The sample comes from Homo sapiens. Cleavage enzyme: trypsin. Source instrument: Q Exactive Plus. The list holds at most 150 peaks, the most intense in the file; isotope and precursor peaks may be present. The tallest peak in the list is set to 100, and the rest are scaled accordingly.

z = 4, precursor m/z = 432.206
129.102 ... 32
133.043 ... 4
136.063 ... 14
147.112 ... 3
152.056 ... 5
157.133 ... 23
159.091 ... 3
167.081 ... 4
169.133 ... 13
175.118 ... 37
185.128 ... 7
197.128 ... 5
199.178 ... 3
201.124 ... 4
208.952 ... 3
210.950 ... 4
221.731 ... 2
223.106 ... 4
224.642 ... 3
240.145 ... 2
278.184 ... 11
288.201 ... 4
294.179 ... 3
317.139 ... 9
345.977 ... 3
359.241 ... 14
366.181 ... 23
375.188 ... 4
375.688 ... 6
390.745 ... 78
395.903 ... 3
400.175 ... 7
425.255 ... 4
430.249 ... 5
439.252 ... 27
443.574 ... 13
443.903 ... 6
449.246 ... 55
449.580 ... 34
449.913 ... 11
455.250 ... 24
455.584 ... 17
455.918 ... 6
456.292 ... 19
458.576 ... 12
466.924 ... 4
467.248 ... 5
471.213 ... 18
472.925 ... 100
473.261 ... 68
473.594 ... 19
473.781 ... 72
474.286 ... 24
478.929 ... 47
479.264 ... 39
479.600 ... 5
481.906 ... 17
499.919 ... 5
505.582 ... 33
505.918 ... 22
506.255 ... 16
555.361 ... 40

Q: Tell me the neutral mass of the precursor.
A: Taking the proton mass 1.00728 off the m/z and then multiplying by 4 gives 1724.795 Da.

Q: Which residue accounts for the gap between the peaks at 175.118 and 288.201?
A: Gap of 113.083 observed, consistent with residue mass 113.084 for leucine or isoleucine (L/I).

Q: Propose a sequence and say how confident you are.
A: LAC[Carbamidomethyl]RT[Phospho]PS[Phospho]PARPALR, 99%

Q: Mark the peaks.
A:
175.118 → y1
288.201 → y2
359.241 → y3
456.292 → y4
390.745 → y7(2+)
185.128 → b2
425.255 → y8-H3PO4(2+)
473.781 → y9-H3PO4(2+)
157.133 → a2
133.043 → immonium C(cam)
474.286 → y9-H3PO4(2+) 13C